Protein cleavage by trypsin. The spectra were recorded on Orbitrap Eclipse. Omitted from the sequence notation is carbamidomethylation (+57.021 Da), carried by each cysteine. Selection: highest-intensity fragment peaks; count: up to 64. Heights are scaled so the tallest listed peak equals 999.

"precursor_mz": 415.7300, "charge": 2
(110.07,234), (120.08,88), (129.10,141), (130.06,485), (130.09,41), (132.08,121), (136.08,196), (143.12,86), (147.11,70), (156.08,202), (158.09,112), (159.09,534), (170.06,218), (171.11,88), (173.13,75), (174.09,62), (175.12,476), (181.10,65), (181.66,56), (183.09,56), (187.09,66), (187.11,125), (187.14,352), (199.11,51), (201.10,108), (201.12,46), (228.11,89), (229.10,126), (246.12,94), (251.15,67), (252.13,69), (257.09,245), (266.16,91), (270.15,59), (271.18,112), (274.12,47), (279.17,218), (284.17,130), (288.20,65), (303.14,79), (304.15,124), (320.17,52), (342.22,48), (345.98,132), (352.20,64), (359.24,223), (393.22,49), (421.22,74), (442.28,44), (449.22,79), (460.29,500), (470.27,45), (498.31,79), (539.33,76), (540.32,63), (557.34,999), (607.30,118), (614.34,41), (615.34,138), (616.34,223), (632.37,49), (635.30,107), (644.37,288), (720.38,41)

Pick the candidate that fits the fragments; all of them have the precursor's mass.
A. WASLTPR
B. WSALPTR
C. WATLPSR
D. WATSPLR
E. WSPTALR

Which one? E, WSPTALR.

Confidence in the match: 99%
Ions assigned: 158.09 (y1-NH3); 159.09 (W immonium); 171.11 (int(PT-CO)); 175.12 (y1); 181.10 (int(PT-H2O)); 199.11 (int(PT)); 246.12 (a2); 252.13 (int(PTA-H2O)); 270.15 (int(PTA)); 271.18 (y2-NH3); 274.12 (b2); 279.17 (y5++); 288.20 (y2); 342.22 (y3-NH3); 359.24 (y3); 442.28 (y4-H2O); 460.29 (y4); 539.33 (y5-H2O); 540.32 (y5-NH3); 557.34 (y5); 644.37 (y6)